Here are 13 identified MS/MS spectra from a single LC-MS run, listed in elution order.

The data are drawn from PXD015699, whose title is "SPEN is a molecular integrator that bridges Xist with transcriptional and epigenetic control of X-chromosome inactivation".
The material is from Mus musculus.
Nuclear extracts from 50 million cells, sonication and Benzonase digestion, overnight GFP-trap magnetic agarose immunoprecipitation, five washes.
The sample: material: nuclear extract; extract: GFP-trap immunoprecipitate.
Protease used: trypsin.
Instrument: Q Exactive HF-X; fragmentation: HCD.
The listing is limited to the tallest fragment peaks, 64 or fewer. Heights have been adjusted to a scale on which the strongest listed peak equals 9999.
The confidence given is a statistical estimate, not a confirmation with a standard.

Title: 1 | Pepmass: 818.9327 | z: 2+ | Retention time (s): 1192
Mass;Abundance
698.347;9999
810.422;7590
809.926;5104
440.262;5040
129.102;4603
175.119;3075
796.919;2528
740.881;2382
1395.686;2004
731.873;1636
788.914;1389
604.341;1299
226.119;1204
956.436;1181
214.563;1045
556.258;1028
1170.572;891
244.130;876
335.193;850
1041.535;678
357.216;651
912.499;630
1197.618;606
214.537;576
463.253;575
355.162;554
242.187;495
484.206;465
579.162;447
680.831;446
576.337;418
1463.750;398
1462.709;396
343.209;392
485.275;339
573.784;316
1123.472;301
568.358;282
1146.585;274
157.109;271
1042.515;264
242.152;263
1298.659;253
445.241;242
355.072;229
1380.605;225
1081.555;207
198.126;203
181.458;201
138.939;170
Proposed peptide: LKPQEEEQSKPPAR
Confidence: firm, 99%
Bonds covered: 8 of 13
Observed mass: 1635.851 Da
Peak identities: 157.109 [y1-H2O], 175.119 [y1], 198.126 [internal PQ-CO], 226.119 [internal PQ], 242.187 [b2], 343.209 [y3], 355.162 [internal PQE], 440.262 [y4], 484.206 [internal PQEE], 568.358 [y5], 698.347 [y12++], 731.873 [b13++], 809.926 [prec-H2O++], 810.422 [prec-NH3++], 912.499 [y8], 1041.535 [y9], 1170.572 [y10], 1197.618 [b10], 1395.686 [y12]

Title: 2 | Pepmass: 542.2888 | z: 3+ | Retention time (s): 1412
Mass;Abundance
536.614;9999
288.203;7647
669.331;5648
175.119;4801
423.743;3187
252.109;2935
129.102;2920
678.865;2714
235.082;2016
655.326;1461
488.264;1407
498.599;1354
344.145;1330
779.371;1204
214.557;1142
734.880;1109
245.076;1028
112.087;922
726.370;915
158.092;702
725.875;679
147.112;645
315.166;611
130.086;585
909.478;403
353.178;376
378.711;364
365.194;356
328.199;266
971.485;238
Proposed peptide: NHLREESSRVELR
Confidence: firm, 99%
Bonds covered: 6 of 12
Observed mass: 1623.845 Da
Peak identities: 112.087 [Imm-R-NH3], 158.092 [y1-NH3], 175.119 [y1], 235.082 [b2-NH3], 252.109 [b2], 288.203 [y2], 328.199 [y5-NH3++], 365.194 [b3], 423.743 [y7++], 488.264 [y8++], 536.614 [prec-NH3+++], 669.331 [b11++], 678.865 [y11-NH3++], 725.875 [b12++], 726.370 [b12++ 13C]

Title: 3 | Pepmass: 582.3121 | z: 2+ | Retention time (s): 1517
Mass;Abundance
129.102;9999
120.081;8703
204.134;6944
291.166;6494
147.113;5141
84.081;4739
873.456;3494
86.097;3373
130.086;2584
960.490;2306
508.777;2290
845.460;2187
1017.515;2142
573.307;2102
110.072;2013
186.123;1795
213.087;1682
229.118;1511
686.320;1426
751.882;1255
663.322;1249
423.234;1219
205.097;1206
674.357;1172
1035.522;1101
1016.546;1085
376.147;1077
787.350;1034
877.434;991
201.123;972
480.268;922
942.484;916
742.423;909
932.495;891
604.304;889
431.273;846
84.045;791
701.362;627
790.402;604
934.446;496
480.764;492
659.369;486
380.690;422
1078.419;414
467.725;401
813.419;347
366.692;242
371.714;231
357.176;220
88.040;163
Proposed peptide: FGGSRTGPLSGK
Confidence: firm, 99%
Bonds covered: 8 of 11
Observed mass: 1162.610 Da
Peak identities: 84.081 [Imm-K-NH3], 86.097 [Imm-L/I], 120.081 [Imm-F], 129.102 [y1-H2O], 130.086 [y1-NH3], 147.113 [y1], 186.123 [y2-H2O], 201.123 [internal LS], 204.134 [y2], 205.097 [b2], 291.166 [y3], 380.690 [b8++], 480.268 [y10++], 508.777 [y11++], 573.307 [prec-H2O++], 659.369 [y7], 663.322 [b7], 845.460 [a9], 873.456 [b9], 932.495 [a10], 942.484 [b10-H2O], 960.490 [b10], 1016.546 [y11], 1017.515 [b11]

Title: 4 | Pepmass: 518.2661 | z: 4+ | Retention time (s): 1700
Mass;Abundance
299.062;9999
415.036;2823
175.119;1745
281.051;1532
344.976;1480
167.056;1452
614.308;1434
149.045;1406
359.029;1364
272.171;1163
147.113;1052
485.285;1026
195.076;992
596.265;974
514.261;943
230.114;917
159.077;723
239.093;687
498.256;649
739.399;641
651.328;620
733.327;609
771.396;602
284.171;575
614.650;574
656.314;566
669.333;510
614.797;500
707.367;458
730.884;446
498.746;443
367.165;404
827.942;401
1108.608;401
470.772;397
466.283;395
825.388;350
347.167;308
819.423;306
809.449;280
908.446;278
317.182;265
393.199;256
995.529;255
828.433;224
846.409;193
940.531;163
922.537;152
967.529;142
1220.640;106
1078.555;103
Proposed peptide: TQDALQQRPSVLHNTSM[Oxidation]K
Confidence: good, 90%
Bonds covered: 8 of 17
Observed mass: 2069.035 Da
Peak identities: 147.113 [y1], 230.114 [b2], 317.182 [y3-CH4SO], 367.165 [y6++], 596.265 [y5], 614.308 [y16+++], 669.333 [y6-CH4SO], 707.367 [y12++], 733.327 [y6], 739.399 [y13-CH4SO++], 771.396 [y13++], 819.423 [y14-NH3++], 827.942 [y14++], 846.409 [y7]

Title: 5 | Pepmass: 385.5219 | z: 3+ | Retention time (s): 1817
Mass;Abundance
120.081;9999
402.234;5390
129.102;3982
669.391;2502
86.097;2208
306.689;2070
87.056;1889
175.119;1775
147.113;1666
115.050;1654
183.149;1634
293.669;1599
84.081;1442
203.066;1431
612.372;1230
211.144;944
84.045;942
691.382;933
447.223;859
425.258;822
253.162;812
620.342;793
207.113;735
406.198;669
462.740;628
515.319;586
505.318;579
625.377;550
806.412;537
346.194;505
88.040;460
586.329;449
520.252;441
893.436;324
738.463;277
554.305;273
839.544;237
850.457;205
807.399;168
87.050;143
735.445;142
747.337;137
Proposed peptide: GGFSDADVKMK
Confidence: firm, 99%
Bonds covered: 7 of 10
Observed mass: 1153.544 Da
Peak identities: 84.081 [Imm-K-NH3], 87.056 [a2], 88.040 [Imm-D], 115.050 [b2], 120.081 [Imm-F], 129.102 [y1-H2O], 147.113 [y1], 253.162 [y4++], 346.194 [y6++], 447.223 [y8++], 505.318 [y4], 620.342 [y5], 691.382 [y6], 806.412 [y7], 893.436 [y8]

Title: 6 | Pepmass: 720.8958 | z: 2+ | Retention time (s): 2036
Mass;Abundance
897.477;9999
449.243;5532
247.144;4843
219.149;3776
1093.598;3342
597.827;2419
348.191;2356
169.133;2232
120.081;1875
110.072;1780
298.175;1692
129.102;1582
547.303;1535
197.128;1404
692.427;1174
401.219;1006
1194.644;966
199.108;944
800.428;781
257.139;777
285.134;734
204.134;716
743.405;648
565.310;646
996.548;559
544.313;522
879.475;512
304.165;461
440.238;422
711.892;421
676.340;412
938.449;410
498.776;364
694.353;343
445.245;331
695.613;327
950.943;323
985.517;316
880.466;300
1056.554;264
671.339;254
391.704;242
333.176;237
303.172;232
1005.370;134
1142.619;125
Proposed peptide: FVTPVPGPQGKEGK
Confidence: firm, 99%
Bonds covered: 8 of 13
Observed mass: 1439.777 Da
Peak identities: 120.081 [Imm-F], 129.102 [y1-H2O], 169.133 [internal PV-CO], 197.128 [internal PV], 199.108 [internal TP], 204.134 [y2], 219.149 [a2], 247.144 [b2], 298.175 [internal VTP], 333.176 [y3], 348.191 [b3], 440.238 [y9-H2O++], 445.245 [b4], 449.243 [y9++], 498.776 [y10++], 544.313 [b5], 547.303 [y11++], 565.310 [internal PGPQGK], 597.827 [y12++], 711.892 [prec-H2O++], 743.405 [y7], 800.428 [y8], 879.475 [y9-H2O], 897.477 [y9], 996.548 [y10], 1093.598 [y11], 1194.644 [y12]

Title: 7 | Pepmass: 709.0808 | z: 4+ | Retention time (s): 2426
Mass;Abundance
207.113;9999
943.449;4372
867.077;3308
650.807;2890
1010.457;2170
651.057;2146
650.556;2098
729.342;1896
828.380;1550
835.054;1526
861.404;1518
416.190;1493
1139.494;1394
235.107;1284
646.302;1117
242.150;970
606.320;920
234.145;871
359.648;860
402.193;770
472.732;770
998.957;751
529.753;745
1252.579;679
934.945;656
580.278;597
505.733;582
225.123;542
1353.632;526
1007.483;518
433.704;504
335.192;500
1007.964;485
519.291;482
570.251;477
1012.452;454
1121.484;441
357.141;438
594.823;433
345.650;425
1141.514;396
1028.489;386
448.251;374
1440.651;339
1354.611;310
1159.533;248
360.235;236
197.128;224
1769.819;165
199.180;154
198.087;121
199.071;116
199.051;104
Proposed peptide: SFPSGDHSHLLNTSTLEGSHGSSYTSK
Confidence: good, 90%
Bonds covered: 11 of 26
Observed mass: 2832.294 Da
Peak identities: 207.113 [a2], 234.145 [y2], 235.107 [b2], 335.192 [y3], 357.141 [internal PSGD], 433.704 [y8++], 505.733 [y10++], 570.251 [y11++], 650.556 [y25++++], 650.807 [y25++++ 13C], 651.057 [y25++++ 13C2], 729.342 [y7], 828.380 [y16++], 867.077 [y25+++], 1010.457 [y10], 1121.484 [y11-H2O], 1139.494 [y11], 1159.533 [b23-H2O++], 1252.579 [y12], 1353.632 [y13], 1440.651 [y14]

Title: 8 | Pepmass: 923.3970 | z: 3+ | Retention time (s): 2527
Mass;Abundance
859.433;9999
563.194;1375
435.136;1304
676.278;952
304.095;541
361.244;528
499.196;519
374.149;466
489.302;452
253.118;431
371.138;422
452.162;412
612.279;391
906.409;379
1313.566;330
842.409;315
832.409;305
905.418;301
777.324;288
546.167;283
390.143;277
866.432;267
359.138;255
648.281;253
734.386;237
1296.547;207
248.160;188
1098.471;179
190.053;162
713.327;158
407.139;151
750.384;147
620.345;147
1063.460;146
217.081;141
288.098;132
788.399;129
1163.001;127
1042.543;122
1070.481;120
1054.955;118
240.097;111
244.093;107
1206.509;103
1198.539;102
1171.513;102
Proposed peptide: QQQEREAAEQDPDKDIDESESSSF
Confidence: good, 90%
Bonds covered: 5 of 23
Observed mass: 2767.169 Da
Peak identities: 240.097 [b2-NH3], 253.118 [y2], 648.281 [b11-H2O++], 1054.955 [b18-NH3++], 1063.460 [b18++], 1070.481 [b9], 1098.471 [b19-NH3++], 1198.539 [b10], 1206.509 [b21-NH3++], 1296.547 [b11-NH3], 1313.566 [b11]

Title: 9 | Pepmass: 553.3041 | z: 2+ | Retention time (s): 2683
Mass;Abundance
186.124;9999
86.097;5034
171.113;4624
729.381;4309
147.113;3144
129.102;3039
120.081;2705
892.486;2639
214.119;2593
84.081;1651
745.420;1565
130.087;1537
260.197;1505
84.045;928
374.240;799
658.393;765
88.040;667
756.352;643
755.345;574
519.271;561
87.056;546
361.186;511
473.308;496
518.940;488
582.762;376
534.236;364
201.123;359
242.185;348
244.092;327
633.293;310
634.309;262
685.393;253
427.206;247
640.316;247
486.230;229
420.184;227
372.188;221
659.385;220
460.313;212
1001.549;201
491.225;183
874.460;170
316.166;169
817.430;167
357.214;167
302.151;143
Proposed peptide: NVFSGQVNIK
Confidence: firm, 99%
Bonds covered: 7 of 9
Observed mass: 1104.594 Da
Peak identities: 84.045 [Imm-Q-NH3], 84.081 [Imm-K-NH3], 86.097 [Imm-L/I], 87.056 [a1], 120.081 [Imm-F], 129.102 [y1-H2O], 130.087 [y1-NH3], 147.113 [y1], 186.124 [a2], 214.119 [b2], 242.185 [y2-H2O], 260.197 [y2], 357.214 [y3-NH3], 361.186 [b3], 372.188 [internal SGQV], 374.240 [y3], 473.308 [y4], 633.293 [b6], 658.393 [y6], 745.420 [y7], 892.486 [y8]

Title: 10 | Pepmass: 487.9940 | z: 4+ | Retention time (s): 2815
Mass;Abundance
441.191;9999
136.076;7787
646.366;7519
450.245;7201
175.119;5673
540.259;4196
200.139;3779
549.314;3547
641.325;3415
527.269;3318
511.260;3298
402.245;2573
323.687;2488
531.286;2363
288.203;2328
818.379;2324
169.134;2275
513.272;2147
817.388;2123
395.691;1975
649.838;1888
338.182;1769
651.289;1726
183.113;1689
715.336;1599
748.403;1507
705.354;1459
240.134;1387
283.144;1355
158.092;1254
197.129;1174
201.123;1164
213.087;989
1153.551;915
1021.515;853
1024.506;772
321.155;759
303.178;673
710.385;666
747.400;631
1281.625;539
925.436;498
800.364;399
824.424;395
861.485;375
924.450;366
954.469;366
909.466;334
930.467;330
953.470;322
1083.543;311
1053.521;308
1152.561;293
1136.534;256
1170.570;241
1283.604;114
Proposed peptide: KEAENPREVLDQVCYR
Confidence: good, 90%
Bonds covered: 7 of 15
Observed mass: 1947.947 Da
Peak identities: 136.076 [Imm-Y], 158.092 [y1-NH3], 175.119 [y1], 240.134 [b2-H2O], 321.155 [y2-NH3], 338.182 [y2], 441.191 [y3], 527.269 [b9++], 540.259 [y4], 641.325 [b11++], 651.289 [y5-NH3], 705.354 [b12++], 710.385 [internal PREVLD], 954.469 [b8], 1053.521 [b9]

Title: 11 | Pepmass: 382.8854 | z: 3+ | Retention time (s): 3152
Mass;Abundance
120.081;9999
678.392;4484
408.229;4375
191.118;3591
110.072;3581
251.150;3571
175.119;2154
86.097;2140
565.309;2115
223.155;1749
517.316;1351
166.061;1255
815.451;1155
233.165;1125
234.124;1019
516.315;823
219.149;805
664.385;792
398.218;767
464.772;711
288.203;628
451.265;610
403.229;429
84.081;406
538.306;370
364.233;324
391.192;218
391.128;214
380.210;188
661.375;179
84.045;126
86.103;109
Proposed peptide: AFLHLNYLR
Confidence: firm, 99%
Bonds covered: 8 of 8
Observed mass: 1145.634 Da
Peak identities: 86.097 [Imm-L/I], 110.072 [Imm-H], 120.081 [Imm-F], 175.119 [y1], 191.118 [a2], 223.155 [internal LH-CO], 251.150 [internal LH], 288.203 [y2], 364.233 [internal LHL], 398.218 [internal FLH], 408.229 [y6++], 451.265 [y3], 464.772 [y7++], 538.306 [y8++], 565.309 [y4], 678.392 [y5], 815.451 [y6]

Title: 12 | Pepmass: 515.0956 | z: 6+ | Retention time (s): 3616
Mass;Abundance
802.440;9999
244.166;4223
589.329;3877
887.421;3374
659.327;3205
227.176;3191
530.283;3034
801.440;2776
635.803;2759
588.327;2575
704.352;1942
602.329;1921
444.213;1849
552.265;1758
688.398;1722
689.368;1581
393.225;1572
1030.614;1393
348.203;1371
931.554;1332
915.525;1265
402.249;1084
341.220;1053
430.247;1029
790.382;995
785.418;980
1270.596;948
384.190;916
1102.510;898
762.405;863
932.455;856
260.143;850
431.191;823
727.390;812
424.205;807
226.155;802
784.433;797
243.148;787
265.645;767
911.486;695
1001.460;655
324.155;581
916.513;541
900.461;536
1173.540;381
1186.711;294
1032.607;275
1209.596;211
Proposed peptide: MKPGFEVKPPELDPLHPATNPMEHFAR
Confidence: good, 90%
Bonds covered: 9 of 26
Observed mass: 3084.530 Da
Peak identities: 260.143 [b2], 265.645 [y4++], 324.155 [internal PPE], 348.203 [internal PLH], 384.190 [internal PATN], 393.225 [y3], 424.205 [y11+++], 430.247 [internal KPGF], 431.191 [internal PGFE], 444.213 [y7++], 530.283 [y4], 552.265 [internal PPELD], 635.803 [y11++], 659.327 [y5], 887.421 [y7], 900.461 [b8-NH3], 1001.460 [y8], 1102.510 [y9], 1173.540 [y10], 1270.596 [y11]

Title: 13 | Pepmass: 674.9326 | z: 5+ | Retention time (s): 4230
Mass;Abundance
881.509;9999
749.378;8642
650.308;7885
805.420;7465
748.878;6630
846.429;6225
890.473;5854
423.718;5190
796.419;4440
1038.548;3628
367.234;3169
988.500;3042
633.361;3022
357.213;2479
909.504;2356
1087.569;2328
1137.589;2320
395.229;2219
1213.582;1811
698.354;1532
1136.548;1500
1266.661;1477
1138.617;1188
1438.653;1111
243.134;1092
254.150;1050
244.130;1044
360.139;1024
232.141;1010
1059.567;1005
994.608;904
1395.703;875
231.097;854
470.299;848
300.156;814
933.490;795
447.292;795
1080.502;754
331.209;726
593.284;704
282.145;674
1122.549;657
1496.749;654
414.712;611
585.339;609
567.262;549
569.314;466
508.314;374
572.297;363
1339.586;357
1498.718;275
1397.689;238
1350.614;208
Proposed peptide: GM[Oxidation]ACVGRTTECTIVPANHFGPIPGVPVGTMWR
Confidence: good, 90%
Bonds covered: 9 of 31
Observed mass: 3369.627 Da
Peak identities: 254.150 [internal PGV], 367.234 [internal IPGV], 414.712 [y7-H2O++], 423.718 [y7++], 593.284 [y4], 650.308 [y5], 749.378 [y6], 846.429 [y7], 1136.548 [b22++], 1213.582 [b24++], 1339.586 [b13], 1438.653 [b14], 1496.749 [y28++]